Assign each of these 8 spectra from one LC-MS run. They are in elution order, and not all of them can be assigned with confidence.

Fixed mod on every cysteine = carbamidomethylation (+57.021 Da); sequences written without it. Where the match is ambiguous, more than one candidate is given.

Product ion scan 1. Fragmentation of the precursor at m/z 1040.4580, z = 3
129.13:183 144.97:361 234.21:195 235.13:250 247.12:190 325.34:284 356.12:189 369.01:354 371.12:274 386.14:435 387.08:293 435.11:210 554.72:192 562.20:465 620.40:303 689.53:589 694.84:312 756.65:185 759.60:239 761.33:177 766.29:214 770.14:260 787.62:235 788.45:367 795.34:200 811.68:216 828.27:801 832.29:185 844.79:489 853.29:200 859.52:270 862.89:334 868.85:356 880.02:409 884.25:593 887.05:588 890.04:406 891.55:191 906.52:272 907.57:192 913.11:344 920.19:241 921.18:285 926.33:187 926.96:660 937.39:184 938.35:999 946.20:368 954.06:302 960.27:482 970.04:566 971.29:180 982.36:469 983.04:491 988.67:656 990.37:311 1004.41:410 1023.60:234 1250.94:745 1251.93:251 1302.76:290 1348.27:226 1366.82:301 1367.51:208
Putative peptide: GNLTPHPAACDKDGQTDSAAEESSSQETSK picked at isotope +1 90%
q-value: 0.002 | From protein: Peregrin (Brpf1, B2RRD7) | Position in protein: 841-870 | Species: Mus musculus | Neutral mass: 3118.352 Da (M+1 peak)
Annotation: b13++ = 689.53 | y9 = 982.36 | b4 = 386.14 | b20++ = 1004.41 | b17++ = 890.04 | b8 = 788.45 | b6 = 620.40 | y26++ = 1366.82 | b9 = 859.52 | y7 = 766.29 | y8 = 853.29 | y2 = 234.21 | b16++ = 832.29 | y1-H2O = 129.13

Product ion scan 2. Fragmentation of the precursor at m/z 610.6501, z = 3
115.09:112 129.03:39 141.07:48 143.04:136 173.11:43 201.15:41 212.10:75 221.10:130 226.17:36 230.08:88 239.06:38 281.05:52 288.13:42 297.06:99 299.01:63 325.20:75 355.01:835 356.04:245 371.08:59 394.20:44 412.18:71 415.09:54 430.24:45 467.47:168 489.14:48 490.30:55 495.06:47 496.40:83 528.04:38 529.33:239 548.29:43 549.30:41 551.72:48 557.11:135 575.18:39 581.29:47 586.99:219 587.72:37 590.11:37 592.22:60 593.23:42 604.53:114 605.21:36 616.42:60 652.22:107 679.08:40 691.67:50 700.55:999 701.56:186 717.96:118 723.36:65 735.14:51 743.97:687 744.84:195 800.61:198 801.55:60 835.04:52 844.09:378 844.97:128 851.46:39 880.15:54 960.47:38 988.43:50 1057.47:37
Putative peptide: AASLSPAAATHQSQIYGR picked at isotope +1 99%
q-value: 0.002 | From protein: Histone acetyltransferase KAT6B (Kat6b, Q8BRB7) | Position in protein: 1728-1745 | Species: Mus musculus | Neutral mass: 1828.928 Da (M+1 peak)
Annotation: y13++ = 700.55 | y14++ = 743.97 | y16++ = 844.09 | y17+++ = 586.99 | y15++ = 800.61 | y13+++ = 467.47 | b2 = 143.04 | y16-H2O+++ = 557.11 | b15++ = 717.96 | p-H2O+++ = 604.53 | a2 = 115.09 | y12++ or b14-H2O++ = 652.22 | b3 = 230.08 | y14+++ = 496.40 | b3-H2O = 212.10 | b4-H2O = 325.20 | y6 = 723.36 | y11++ = 616.42 | y8 = 988.43 | b5 = 430.24 | y7 = 851.46 | b11-H2O = 960.47

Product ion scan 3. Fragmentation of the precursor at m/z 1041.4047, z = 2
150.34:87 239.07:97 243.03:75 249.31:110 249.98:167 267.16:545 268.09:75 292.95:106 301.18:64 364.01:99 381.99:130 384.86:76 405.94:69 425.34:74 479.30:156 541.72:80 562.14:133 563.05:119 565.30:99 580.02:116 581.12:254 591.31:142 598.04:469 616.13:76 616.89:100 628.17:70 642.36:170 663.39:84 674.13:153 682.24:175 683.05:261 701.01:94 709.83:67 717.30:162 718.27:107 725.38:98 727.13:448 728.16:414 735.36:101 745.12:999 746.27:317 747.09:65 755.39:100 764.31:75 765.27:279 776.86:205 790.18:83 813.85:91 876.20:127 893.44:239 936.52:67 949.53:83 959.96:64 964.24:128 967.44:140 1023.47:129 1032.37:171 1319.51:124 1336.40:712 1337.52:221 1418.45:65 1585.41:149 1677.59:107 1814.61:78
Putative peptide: EHDDTFPDCAETQEACR picked at isotope +1 98%
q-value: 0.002 | From protein: Histone acetyltransferase KAT6B (Kat6b, Q8BRB7) | Position in protein: 1353-1369 | Species: Mus musculus | Neutral mass: 2080.795 Da (M+1 peak)
Annotation: b6 = 745.12 | y11 = 1336.40 | b2 = 267.16 | b5 = 598.04 | b6-H2O = 727.13 | b6 13C = 746.27 | y7 = 893.44 | y11 13C = 1337.52 | b2-NH3 = 249.98 | b8++ = 479.30 | y16-H2O++ = 967.44 | b3 = 381.99 | y8 = 964.24 | y7-NH3 = 876.20 | b5-H2O = 580.02 | b3-H2O = 364.01 | a2 = 239.07 | y15 = 1814.61 | y6 = 764.31 | y3 = 405.94 | b12++ = 709.83 | b12 = 1418.45

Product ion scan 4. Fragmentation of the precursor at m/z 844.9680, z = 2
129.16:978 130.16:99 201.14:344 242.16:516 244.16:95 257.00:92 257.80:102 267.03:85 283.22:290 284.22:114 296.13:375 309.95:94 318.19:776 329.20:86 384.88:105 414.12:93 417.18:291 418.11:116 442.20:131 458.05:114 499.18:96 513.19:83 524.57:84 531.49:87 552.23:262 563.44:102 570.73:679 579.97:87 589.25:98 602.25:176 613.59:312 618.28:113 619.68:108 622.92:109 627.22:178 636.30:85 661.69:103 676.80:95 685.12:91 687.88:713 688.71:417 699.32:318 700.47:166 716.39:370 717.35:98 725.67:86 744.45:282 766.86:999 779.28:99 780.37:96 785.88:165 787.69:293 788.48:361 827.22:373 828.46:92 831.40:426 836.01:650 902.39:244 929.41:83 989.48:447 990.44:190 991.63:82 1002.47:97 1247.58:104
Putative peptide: ISIKQESADVSLVGNK picked at isotope +1 99%
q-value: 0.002 | From protein: Histone acetyltransferase KAT6B (Kat6b, Q8BRB7) | Position in protein: 488-503 | Species: Mus musculus | Neutral mass: 1687.921 Da (M+1 peak)
Annotation: y1-H2O = 129.16 | y3 = 318.19 | y13++ = 687.88 | y10 = 989.48 | y8 = 831.40 | b3-H2O = 296.13 | y7 = 716.39 | b2 = 201.14 | b6 = 699.32 | y4 = 417.18 | y14++ = 744.45 | b5-H2O = 552.23 | y9 = 902.39 | y10 13C = 990.44 | b6 13C = 700.47 | b4 = 442.20 | y4 13C = 418.11 | y7 13C = 717.35 | y2-NH3 = 244.16 | b11++ = 579.97 | b12++ = 636.30

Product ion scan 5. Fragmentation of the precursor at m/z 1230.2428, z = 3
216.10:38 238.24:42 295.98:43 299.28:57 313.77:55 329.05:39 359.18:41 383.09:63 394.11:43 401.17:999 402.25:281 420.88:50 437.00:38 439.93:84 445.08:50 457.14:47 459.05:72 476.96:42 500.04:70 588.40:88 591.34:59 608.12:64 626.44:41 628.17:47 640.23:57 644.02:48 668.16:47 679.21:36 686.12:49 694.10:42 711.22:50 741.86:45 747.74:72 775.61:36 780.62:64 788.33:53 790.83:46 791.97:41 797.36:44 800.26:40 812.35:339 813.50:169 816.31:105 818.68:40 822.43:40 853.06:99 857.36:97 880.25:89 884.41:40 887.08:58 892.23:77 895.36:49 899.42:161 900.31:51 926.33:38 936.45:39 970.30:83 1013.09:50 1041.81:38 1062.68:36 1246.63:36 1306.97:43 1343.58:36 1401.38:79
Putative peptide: QQGLDDAEQGSLSDDAASVSQIQSQTQSPQSVPER picked at isotope +2 60%
Neutral mass: 3687.707 Da (M+2 peak)
Annotation: y3 = 401.17 | y7 = 812.35 | y3 13C = 402.25 | y7 13C = 813.50 | y8 = 899.42 | b16++ = 816.31 | b8 = 857.36 | b6-NH3 = 640.23 | y8 13C = 900.31 | b7-NH3 = 711.22 | y12 = 1343.58

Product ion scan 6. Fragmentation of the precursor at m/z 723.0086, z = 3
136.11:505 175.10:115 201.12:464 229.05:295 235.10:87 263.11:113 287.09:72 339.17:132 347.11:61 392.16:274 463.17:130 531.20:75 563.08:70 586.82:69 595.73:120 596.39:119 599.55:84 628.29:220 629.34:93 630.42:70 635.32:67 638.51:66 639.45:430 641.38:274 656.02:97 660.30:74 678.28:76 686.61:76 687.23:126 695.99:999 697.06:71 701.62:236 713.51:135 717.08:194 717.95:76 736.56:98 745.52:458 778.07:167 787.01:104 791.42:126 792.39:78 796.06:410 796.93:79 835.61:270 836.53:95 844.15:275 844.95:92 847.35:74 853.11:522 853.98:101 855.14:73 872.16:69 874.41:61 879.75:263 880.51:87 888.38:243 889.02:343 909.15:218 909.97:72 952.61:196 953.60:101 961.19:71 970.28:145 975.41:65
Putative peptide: TNQDDSLDSKSSLPTDESVK picked at isotope +1 95%
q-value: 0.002 | From protein: Protein sel-1 homolog 1 (Sel1l, Q9Z2G6) | Position in protein: 28-47 | Species: Mus musculus | Neutral mass: 2166.004 Da (M+1 peak)
Annotation: b13++ = 695.99 | b16++ = 853.11 | y12++ = 639.45 | y8 = 888.38 | y11++ = 595.73 | y6 = 678.28 | y6-H2O = 660.30 | b18++ = 961.19 | y11-H2O++ = 586.82 | y9 = 975.41

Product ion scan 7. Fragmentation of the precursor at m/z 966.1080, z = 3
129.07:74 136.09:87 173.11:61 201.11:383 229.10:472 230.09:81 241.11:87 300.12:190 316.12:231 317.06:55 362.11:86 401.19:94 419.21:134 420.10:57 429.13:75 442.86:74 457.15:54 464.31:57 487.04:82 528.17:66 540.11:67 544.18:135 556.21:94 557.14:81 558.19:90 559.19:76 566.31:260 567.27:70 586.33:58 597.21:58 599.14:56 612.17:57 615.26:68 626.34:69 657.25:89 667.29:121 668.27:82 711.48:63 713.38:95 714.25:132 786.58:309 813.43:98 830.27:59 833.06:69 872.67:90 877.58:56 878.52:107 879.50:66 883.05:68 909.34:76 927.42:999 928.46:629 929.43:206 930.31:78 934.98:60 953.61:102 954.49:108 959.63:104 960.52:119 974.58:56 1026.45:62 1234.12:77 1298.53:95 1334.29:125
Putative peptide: VEAEDLGVYYCFQGSHIPYTFGGGTK picked at isotope +1 50%; VEAEDLGVYYCFQ(deam)GSHIPYTFGGGTK 30%
The extra dalton could be deamidation or an isotope peak.
Neutral mass: 2895.302 Da (M+1 peak)
Annotation (top candidate): y9 = 927.42 | b2 = 229.10 | a2 = 201.11 | y6 = 566.31 | b3 = 300.12 | b5 = 544.18 | y5 = 419.21 | b7 = 714.25 | y24++ = 1334.29 | y7 = 667.29 | y17++ = 960.52 | b8 = 813.43 | y23++ = 1298.53 | y5-H2O or a4 = 401.19 | b6 = 657.25 | immonium Y = 136.09 | y4 = 362.11 | y22++ = 1234.12 | y9-H2O = 909.34 | b4 = 429.13 | y1-H2O = 129.07 | y6 13C = 567.27 | y8 = 830.27 | y9++ = 464.31

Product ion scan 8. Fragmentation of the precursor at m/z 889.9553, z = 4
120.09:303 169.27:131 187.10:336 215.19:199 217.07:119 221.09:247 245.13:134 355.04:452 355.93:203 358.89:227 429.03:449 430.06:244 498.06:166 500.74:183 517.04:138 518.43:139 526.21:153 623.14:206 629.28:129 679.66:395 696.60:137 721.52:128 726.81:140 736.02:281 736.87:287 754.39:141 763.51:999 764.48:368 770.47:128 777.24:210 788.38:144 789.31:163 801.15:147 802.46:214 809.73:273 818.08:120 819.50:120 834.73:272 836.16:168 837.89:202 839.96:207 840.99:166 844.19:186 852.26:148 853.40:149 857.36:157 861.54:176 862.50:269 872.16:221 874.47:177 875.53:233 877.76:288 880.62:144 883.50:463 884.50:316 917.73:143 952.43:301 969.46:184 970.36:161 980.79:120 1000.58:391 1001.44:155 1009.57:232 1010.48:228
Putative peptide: TLEQLQEKDTGNIFSEPVPLSEVPDYLDHIK picked at isotope +2 75%
Neutral mass: 3555.792 Da (M+2 peak)
Annotation: y13++ = 763.51 | b12++ = 679.66 | y8 = 1000.58 | a2 = 187.10 | immonium F = 120.09 | b8-H2O = 952.43 | b13++ = 736.02 | b2 = 215.19 | y17++ = 969.46 | y15++ = 861.54 | y8 13C = 1001.44 | y6 = 788.38 | y6-H2O = 770.47

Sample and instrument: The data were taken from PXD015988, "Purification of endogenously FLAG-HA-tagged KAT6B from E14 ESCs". Origin (species): Mus musculus. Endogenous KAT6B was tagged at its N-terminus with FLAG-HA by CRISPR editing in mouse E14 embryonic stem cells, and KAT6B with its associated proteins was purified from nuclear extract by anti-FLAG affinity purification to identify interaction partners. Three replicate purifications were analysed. Sample conditions: strain: E14 embryonic stem cells; material: nuclear extract; genotype: endogenous N-terminal FLAG-HA-tagged Kat6b; treatment: FLAG affinity purification, bait KAT6B; extract: anti-FLAG pull-down eluate, in-gel trypsin digest. Digestion protease: trypsin. Setup: Orbitrap Fusion Lumos, HCD. Fragment m/z values are accurate only to about 0.5.